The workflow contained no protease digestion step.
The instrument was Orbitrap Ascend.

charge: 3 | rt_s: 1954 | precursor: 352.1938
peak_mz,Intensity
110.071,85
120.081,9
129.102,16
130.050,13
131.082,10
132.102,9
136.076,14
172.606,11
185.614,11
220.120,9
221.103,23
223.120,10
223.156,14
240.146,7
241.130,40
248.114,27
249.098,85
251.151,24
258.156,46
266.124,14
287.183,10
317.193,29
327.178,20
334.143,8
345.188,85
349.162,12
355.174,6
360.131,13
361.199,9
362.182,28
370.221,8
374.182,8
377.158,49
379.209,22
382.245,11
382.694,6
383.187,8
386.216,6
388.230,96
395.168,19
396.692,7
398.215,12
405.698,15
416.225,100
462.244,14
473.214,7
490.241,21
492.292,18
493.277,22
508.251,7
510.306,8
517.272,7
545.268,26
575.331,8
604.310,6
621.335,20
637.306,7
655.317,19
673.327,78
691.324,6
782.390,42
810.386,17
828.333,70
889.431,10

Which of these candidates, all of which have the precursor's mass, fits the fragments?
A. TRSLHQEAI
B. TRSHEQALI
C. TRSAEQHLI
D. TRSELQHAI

Choice C (TRSAEQHLI).

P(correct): 99%
Peak identities: {"b4": 416.225, "a4": 388.230, "Imm-H": 110.071, "b3": 345.188, "b6": 673.327, "internal EQH-H2O": 377.158, "b2": 258.156, "a7": 782.390, "b2-NH3": 241.130, "a3": 317.193, "b5": 545.268, "internal HL": 251.151, "y4-NH3": 493.277, "internal QHL": 379.209, "y5-H2O": 621.335, "b3-H2O": 327.178, "internal EQH": 395.168, "b6-H2O": 655.317, "y4-H2O": 492.292, "b7": 810.386, "b7^2": 405.698, "internal HL-CO": 223.156, "internal QH": 266.124, "b4-H2O": 398.215, "y3": 382.245, "y1": 132.102, "y4": 510.306, "a5": 517.272, "b7-H2O^2": 396.692, "internal EQHL": 508.251, "b2-H2O": 240.146}